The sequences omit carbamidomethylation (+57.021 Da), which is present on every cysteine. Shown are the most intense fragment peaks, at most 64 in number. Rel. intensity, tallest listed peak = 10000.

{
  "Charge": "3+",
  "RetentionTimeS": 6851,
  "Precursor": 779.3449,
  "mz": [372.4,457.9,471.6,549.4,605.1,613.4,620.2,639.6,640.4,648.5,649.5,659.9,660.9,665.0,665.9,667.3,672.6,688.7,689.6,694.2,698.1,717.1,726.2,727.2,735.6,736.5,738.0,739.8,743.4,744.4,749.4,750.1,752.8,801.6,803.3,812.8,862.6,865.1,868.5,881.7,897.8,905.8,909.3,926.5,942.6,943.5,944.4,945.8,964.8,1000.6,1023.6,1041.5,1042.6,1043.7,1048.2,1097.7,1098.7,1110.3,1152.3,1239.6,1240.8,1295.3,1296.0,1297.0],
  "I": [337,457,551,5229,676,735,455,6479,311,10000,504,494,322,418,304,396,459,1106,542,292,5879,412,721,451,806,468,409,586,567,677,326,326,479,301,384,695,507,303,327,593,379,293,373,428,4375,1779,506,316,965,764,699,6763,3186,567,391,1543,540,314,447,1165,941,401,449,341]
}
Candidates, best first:
* DPDGCGPGWVPTPGGCLGFFSR: 90%
Chemical formula: C103H146N28O31S2
Monoisotopic mass: 2335.0150 Da
Intensity explained: 65%
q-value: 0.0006
Measured neutral mass: 2335.013 Da
Ion assignments: y10 2+ (549.4); y5 (613.4); y12-H2O 2+ (639.6); y12 2+ (648.5); y13 2+ (698.1); b9 (942.6); b19 2+ (964.8); y9 (1000.6); b10 (1041.5); b10 isotope (1042.6); y10 (1097.7); y10 isotope (1098.7); b12 (1239.6)

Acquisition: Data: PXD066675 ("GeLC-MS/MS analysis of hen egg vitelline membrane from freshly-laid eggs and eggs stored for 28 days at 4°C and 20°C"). organism=Gallus gallus. Conditions of this sample: strain: Lohmann Tradition laying hens; material: egg vitelline membrane; time: 28 days storage; treatment: storage at 20 °C. Protease: trypsin. The instrument used was LTQ Orbitrap Velos. Low-resolution MS/MS; allow 0.5 m/z on fragment masses.